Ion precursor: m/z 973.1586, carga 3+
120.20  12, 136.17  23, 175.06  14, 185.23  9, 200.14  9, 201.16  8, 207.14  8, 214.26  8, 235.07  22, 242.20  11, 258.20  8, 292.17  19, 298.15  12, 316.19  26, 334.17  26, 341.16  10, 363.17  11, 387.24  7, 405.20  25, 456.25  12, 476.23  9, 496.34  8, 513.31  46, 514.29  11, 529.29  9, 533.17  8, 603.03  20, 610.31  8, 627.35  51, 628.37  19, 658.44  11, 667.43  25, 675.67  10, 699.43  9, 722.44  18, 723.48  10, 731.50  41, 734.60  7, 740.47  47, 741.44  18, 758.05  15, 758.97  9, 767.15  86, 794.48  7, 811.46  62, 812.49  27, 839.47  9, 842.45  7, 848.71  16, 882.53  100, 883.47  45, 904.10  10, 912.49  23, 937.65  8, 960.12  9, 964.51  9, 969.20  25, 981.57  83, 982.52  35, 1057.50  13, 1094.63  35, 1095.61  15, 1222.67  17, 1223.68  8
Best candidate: M[Oxidation]SVAQTAHSQFEQAYQLVAAINGPLAR [0.99]
PTMs: oxidation on M1
Elemental formula: C127H201N37O40S
Theoretical neutral mass: 2916.4552 Da
Mass error: -0.4 ppm
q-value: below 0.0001
Peaks accounted for: 120.20 (immonium F) | 136.17 (immonium Y) | 175.06 (y1) | 207.14 (a2) | 235.07 (b2) | 316.19 (b3-H2O) | 334.17 (b3) | 341.16 (y3-H2O) | 387.24 (b4-H2O) | 405.20 (b4) | 456.25 (y4) | 496.34 (y5-NH3) | 513.31 (y5) | 514.29 (y5 iso1) | 529.29 (b10++) | 533.17 (b5) | 610.31 (y6-NH3) | 627.35 (y6) | 628.37 (y6 iso1) | 667.43 (b12++) | 722.44 (y7-H2O or b13-H2O++) | 731.50 (b13++) | 740.47 (y7) | 741.44 (y7 iso1) | 758.05 (b14-H2O++) | 767.15 (b14++) | 794.48 (y8-NH3) | 811.46 (y8) | 812.49 (y8 iso1) | 839.47 (b15-H2O++) | 842.45 (b8) | 848.71 (b15++ or y16-H2O++) | 882.53 (y9) | 883.47 (y9 iso1) | 912.49 (b16++) | 960.12 (b17-H2O++) | 964.51 (y10-NH3) | 969.20 (b17++) | 981.57 (y10) | 982.52 (y10 iso1) | 1057.50 (b10) | 1094.63 (y11) | 1095.61 (y11 iso1) | 1222.67 (y12) | 1223.68 (y12 iso1)

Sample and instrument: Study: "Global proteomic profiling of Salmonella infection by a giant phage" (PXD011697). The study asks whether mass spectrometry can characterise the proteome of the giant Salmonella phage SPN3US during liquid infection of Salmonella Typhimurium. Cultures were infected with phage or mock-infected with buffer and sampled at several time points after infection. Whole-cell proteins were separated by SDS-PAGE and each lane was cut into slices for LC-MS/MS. Sample details: organism: Salmonella enterica serovar Typhimurium; material: cells; medium: M9CA medium with glucose. The protease used was trypsin. The instrument in this experiment was Orbitrap Fusion Lumos. Expect fragment mass errors of up to 0.5 m/z.